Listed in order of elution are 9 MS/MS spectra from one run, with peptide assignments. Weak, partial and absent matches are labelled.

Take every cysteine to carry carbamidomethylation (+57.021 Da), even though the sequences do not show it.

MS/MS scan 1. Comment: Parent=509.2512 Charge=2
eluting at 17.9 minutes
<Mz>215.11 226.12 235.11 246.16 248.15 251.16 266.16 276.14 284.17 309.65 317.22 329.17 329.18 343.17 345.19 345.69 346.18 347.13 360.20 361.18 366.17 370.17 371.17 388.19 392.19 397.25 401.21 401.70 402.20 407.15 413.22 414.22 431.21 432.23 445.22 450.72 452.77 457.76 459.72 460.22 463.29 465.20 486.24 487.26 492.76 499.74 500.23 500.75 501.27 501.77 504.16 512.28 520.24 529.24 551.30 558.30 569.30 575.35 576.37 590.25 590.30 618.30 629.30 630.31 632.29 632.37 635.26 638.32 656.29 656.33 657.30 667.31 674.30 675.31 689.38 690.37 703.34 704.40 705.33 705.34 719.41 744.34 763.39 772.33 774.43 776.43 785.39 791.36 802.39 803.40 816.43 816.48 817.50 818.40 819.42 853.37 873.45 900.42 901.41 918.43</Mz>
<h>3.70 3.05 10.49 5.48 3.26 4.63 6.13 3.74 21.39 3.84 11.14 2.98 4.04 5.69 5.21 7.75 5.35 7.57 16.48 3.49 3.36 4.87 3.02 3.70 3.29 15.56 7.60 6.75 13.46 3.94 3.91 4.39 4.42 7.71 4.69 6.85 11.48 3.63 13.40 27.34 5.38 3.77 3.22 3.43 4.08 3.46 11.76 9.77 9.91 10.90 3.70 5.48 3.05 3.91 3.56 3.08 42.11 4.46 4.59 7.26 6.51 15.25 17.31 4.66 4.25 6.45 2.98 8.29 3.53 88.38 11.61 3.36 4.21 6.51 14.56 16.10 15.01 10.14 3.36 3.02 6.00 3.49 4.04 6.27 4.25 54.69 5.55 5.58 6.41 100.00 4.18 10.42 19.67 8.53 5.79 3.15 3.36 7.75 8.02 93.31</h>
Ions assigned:
284.17  y2
397.25  y3
512.28  y4
569.30  y5
656.33  y6
803.40  y7
402.20  y7++
918.43  y8
459.72  y8++
266.16  y2-H2O
551.30  y5-H2O
638.32  y6-H2O
785.39  y7-H2O
900.42  y8-H2O
853.37  b8-H2O
235.11  internal FS
366.17  internal DIH
407.15  internal DFSG
Best candidate: VDFSGDIHK
Match probability: 0.65
Other possibilities: VDFSGDLHK (prob. 0.30)
The sequence fits with Ile and with Leu.
Precursor neutral mass: 1016.488 Da

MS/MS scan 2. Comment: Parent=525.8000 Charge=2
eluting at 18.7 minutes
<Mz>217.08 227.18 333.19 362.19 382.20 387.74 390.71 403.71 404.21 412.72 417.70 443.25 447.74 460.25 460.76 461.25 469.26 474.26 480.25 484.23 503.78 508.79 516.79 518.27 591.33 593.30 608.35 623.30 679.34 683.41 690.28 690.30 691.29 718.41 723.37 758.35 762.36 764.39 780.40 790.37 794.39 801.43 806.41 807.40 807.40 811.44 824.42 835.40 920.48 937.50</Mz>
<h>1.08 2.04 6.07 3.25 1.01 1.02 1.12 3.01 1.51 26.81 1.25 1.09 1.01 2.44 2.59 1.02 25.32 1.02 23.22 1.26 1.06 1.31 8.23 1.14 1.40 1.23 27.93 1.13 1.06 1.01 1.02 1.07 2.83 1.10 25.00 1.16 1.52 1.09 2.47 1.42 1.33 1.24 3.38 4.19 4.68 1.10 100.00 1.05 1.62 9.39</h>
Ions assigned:
333.19  y3
480.25  y4
608.35  y5
723.37  y6
362.19  y6++
824.42  y7
412.72  y7++
937.50  y8
469.26  y8++
443.25  b4
718.41  b6
806.41  y7-H2O
807.40  y7-NH3
403.71  y7-H2O++
920.48  y8-NH3
460.25  y8-H2O++
516.79  precursor-H2O++
460.76  y8-H2O++ M+1
Best candidate: IITDKFTGR
Match probability: 0.99
Error: -1.4 ppm
Bond coverage: 6 of 8
Precursor neutral mass: 1049.585 Da
Residues whose order the peaks leave open: T7-R9

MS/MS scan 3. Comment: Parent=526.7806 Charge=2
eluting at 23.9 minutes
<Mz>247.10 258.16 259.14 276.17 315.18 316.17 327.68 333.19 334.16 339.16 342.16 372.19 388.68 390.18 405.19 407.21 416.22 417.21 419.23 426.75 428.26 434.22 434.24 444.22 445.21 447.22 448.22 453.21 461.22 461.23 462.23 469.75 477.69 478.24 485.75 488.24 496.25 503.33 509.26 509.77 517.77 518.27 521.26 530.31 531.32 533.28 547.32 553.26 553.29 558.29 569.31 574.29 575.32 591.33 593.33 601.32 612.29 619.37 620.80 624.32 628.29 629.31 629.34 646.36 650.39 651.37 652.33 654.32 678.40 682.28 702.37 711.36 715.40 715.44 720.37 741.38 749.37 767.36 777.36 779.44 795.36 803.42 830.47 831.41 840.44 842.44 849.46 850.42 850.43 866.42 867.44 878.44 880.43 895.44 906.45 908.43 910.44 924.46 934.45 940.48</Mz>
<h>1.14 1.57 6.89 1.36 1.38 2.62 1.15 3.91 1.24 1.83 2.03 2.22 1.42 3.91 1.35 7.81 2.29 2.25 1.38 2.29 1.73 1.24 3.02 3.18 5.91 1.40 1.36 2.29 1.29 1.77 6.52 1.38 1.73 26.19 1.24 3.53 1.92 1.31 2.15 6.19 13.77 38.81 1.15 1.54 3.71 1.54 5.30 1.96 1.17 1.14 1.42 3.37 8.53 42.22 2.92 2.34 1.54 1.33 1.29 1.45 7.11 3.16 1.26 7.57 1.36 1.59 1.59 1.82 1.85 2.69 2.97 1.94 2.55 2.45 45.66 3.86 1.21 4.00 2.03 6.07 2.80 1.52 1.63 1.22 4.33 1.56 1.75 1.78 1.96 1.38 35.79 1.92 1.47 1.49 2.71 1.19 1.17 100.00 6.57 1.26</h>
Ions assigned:
276.17  y2
407.21  y3
478.24  y4
591.33  y5
720.37  y6
867.44  y7
434.22  y7++
924.46  y8
333.19  b3
462.23  b4
575.32  b5
646.36  b6
878.44  b8
390.18  y3-NH3
461.22  y4-NH3
702.37  y6-H2O
850.42  y7-NH3
906.45  y8-H2O
315.18  b3-H2O
316.17  b3-NH3
444.22  b4-H2O
445.21  b4-NH3
558.29  b5-NH3
434.24  a4
547.32  a5
517.77  precursor-H2O++
518.27  precursor-NH3++
417.21  internal LAMT
447.22  internal GFEL
Best candidate: KGFELAMTR
Match probability: 0.99
Error: -1.7 ppm
Bond coverage: 8 of 8
Precursor neutral mass: 1051.547 Da
Residues whose order the peaks leave open: none

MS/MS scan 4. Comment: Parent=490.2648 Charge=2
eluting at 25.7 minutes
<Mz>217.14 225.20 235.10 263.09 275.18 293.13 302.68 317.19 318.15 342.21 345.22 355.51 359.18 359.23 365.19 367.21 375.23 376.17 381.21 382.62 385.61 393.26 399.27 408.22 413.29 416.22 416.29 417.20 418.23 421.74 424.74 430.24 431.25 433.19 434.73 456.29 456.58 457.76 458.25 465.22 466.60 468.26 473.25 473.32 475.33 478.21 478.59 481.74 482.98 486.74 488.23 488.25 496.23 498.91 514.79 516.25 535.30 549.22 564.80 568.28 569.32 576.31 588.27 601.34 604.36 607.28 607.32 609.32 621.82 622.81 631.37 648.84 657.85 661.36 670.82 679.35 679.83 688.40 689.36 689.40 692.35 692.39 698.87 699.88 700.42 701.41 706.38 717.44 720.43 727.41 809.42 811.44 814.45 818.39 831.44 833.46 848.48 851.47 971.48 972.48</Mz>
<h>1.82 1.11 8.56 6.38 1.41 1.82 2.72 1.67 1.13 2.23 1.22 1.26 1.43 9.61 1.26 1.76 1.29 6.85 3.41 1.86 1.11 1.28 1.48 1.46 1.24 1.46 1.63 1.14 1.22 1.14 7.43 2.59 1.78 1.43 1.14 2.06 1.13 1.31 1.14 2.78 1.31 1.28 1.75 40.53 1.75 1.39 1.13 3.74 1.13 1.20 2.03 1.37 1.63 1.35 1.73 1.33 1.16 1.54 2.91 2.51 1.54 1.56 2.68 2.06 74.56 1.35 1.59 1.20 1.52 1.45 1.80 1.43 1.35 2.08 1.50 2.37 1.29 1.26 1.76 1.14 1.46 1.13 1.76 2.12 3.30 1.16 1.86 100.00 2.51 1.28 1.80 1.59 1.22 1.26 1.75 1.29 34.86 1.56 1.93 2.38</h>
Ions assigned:
416.29  y3
473.32  y4
604.36  y5
302.68  y5++
717.44  y6
359.23  y6++
848.48  y7
424.74  y7++
263.09  b2
376.17  b3
399.27  y3-NH3
456.29  y4-NH3
700.42  y6-NH3
235.10  a2
481.74  precursor-NH3++
433.19  internal MLMG
Best candidate: MMLMGLKR
Match probability: 0.99
Error: -2.7 ppm
Bond coverage: 5 of 7
Precursor neutral mass: 978.515 Da
Residues whose order the peaks leave open: L6-R8

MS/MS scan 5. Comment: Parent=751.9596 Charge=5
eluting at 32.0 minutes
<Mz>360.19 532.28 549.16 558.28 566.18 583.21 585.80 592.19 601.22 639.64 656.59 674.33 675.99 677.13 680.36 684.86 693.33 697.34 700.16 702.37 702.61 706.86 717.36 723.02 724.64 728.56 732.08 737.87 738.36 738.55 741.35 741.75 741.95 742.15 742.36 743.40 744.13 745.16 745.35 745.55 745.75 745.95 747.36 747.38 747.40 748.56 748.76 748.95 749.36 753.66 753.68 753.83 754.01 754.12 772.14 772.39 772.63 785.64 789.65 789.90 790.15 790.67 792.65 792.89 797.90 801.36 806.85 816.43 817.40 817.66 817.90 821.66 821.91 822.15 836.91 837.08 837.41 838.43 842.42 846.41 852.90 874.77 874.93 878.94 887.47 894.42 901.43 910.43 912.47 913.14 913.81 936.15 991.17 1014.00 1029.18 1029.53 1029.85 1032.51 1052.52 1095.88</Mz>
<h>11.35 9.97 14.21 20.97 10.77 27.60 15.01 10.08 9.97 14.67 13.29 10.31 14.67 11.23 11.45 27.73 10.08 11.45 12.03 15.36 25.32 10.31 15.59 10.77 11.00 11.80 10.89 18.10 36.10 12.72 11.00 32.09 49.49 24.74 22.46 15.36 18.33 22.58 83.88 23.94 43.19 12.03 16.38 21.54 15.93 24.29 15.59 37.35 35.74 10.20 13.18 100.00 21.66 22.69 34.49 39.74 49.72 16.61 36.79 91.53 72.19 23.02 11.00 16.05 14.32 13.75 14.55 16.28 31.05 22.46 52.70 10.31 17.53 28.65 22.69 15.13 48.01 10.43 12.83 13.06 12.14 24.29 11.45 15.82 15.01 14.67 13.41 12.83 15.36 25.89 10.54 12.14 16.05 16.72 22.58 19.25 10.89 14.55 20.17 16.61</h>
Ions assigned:
717.36  y5
816.43  y6
887.47  y7
737.87  y12++
836.91  y14++
558.28  y14+++
894.42  y15++
837.08  y21+++
874.77  y22+++
912.47  y23+++
936.15  y24+++
1052.52  y27+++
601.22  b5
1014.00  y17-NH3++
583.21  b5-H2O
748.56  precursor-NH3^5
748.76  precursor-NH3^5 M+1
748.95  precursor-NH3^5 M+2
Best candidate: EDNNQADYAIIHNTLQKDPTNSEKEAVEHIYR
Match probability: 0.90
Error: -5.5 ppm
Bond coverage: 11 of 31
Precursor neutral mass: 3754.762 Da
Residues whose order the peaks leave open: E1-Q5, A6-Y8, H12-K17, P19-T20, N21-E25, E28-R32

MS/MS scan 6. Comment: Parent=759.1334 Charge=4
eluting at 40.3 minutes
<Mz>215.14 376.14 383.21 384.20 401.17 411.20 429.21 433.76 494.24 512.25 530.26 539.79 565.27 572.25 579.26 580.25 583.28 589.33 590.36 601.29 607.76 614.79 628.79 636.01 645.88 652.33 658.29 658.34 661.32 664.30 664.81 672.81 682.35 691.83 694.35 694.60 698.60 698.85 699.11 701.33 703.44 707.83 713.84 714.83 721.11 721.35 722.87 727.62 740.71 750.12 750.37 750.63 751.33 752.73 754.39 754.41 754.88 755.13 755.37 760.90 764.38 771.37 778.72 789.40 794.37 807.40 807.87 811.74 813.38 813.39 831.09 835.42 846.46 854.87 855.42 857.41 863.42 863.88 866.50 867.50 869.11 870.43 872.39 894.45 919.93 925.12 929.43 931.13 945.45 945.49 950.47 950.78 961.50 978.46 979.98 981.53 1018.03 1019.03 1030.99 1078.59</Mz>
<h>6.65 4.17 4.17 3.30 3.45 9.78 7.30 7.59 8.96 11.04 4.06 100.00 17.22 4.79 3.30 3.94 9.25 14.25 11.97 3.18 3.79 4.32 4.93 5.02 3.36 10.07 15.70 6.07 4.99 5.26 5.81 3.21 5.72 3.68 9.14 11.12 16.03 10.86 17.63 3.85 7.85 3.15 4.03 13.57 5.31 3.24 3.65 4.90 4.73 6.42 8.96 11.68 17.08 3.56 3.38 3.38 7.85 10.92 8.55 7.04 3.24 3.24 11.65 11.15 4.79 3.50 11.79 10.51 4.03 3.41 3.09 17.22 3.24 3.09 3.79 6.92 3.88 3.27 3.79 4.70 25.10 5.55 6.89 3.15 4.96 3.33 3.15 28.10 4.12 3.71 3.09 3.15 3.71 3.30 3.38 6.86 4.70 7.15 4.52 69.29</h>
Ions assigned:
590.36  y5
703.44  y6
866.50  y7
433.76  y7++
981.53  y8
1078.59  y9
539.79  y9++
589.33  y10++
645.88  y11++
760.90  y13++
789.40  y14++
740.71  y19+++
778.72  y20+++
811.74  y21+++
835.42  y22+++
869.11  y23+++
931.13  y24+++
698.60  y24++++
429.21  b3
530.26  b4
601.29  b5
872.39  b15++
978.46  b17++
411.20  b3-H2O
512.25  b4-H2O
583.28  b5-H2O
682.35  b6-H2O
863.88  b15-NH3++
919.93  b16-H2O++
215.14  a2
754.88  precursor-NH3++++
376.14  internal PDY
698.85  y24++++ M+1
755.13  precursor-NH3++++ M+1
755.37  precursor-NH3++++ M+2
Best candidate: ELWTAVNERDELGDDLVPDYITSVKR
Match probability: 0.99
Error: -1.5 ppm
Bond coverage: 15 of 25
Precursor neutral mass: 3032.504 Da
Residues whose order the peaks leave open: E1-L2, E8-L12, T22-R26

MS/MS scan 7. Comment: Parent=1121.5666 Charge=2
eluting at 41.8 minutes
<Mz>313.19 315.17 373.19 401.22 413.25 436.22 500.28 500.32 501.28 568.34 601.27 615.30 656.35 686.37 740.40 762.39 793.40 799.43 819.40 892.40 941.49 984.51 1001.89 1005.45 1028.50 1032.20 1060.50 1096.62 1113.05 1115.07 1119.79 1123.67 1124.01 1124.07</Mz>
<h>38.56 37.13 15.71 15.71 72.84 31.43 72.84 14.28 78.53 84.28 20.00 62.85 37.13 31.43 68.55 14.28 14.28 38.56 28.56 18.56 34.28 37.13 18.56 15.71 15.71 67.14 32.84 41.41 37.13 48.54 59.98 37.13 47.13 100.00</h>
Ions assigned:
500.28  y5
615.30  y6
762.39  y7
313.19  b4
568.34  b7
740.40  b9
315.17  y3-NH3
1113.05  precursor-NH3++
Best candidate: AGIAVGVDGIFIETHFDPANAK
Match probability: 0.90
Error: -10.8 ppm
Bond coverage: 6 of 21
Precursor neutral mass: 2241.119 Da
Residues whose order the peaks leave open: A1-A4, V5-V7, D8-G9, I10-H15, P18-K22

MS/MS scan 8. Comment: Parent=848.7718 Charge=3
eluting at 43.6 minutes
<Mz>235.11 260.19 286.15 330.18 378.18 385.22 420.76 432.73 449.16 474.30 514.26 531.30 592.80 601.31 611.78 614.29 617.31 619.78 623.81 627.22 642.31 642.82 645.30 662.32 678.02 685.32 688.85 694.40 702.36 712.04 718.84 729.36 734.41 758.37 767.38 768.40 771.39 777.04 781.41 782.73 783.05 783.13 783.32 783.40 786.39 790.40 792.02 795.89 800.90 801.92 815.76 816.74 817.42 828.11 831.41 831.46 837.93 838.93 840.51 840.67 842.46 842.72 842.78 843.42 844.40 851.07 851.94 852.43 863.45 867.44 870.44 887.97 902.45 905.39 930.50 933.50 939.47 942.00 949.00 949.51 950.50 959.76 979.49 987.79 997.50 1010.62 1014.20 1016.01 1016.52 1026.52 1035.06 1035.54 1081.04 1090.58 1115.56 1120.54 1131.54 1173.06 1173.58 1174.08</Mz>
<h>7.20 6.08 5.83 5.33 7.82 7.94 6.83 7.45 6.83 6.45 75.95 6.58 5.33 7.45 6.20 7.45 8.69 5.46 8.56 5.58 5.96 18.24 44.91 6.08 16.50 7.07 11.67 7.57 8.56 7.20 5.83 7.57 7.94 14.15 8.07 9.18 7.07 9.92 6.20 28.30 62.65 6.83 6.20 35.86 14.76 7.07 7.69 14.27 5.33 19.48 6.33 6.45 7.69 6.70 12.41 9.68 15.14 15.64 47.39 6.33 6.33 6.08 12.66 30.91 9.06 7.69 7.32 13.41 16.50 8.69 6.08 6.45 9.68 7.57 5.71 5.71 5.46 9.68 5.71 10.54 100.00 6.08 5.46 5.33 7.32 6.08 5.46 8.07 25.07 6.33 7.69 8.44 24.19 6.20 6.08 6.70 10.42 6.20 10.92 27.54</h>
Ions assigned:
933.50  y8
801.92  y14++
950.50  y17++
1016.01  y18++
1173.58  y20++
782.73  y20+++
385.22  b3
514.26  b4
645.30  b5
942.00  y17-NH3++
617.31  a5
842.78  precursor-H2O+++
1174.08  y20++ M+1
Best candidate: VVWEMPSLGTFNLHASLLPNYR
Match probability: 0.90
Error: -2.3 ppm
Bond coverage: 6 of 21
Precursor neutral mass: 2543.294 Da
Residues whose order the peaks leave open: P6-L8, G9-H14, A15-R22

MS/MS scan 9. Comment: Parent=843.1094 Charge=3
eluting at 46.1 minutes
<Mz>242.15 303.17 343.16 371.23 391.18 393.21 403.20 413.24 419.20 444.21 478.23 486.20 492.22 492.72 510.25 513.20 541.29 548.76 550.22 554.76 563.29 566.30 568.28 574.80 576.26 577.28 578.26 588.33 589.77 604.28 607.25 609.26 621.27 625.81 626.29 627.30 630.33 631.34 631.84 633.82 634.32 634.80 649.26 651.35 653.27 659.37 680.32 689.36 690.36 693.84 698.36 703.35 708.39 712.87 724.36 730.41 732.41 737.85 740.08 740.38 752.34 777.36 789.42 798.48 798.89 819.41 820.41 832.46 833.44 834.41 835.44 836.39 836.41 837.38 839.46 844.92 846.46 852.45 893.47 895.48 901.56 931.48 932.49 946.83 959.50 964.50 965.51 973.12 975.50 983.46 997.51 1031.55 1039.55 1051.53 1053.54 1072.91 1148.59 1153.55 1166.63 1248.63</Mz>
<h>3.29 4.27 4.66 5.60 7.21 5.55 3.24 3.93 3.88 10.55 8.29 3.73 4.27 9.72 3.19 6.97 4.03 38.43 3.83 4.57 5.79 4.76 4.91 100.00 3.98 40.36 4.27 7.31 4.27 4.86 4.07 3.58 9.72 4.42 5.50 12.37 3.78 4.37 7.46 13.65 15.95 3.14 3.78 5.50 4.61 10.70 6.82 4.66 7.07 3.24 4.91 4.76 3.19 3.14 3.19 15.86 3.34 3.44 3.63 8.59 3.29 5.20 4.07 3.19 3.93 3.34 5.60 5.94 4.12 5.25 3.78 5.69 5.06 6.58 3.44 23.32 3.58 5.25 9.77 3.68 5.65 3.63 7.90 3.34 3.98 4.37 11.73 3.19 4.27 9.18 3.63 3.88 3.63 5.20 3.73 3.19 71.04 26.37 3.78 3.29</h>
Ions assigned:
588.33  y6
659.37  y7
730.41  y8
893.47  y9
964.50  y10
1051.53  y11
1148.59  y12
574.80  y12++
631.34  y13++
846.46  y17++
983.46  b9
1153.55  b11
1248.63  b12-H2O
343.16  internal GLDG
Best candidate: TPTSSFTNFLGLIPSAYAAGLDGVK
Match probability: 0.90
Error: +2.3 ppm
Bond coverage: 11 of 24
Precursor neutral mass: 2526.306 Da
Residues whose order the peaks leave open: T1-N8, L10-G11, G20-K25
Likely also present: FGWFDVIDDIEVTK [z=2] - b3 391.18, b5 653.27, b6 752.34, y8 932.49, y9 1031.55

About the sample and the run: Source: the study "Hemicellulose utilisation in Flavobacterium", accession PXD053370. Sample origin: Flavobacterium sp. F52. Recorded for this sample: material: whole cells; medium: minimal A medium with glucose. The protease here was trypsin. The instrument used was Orbitrap Fusion.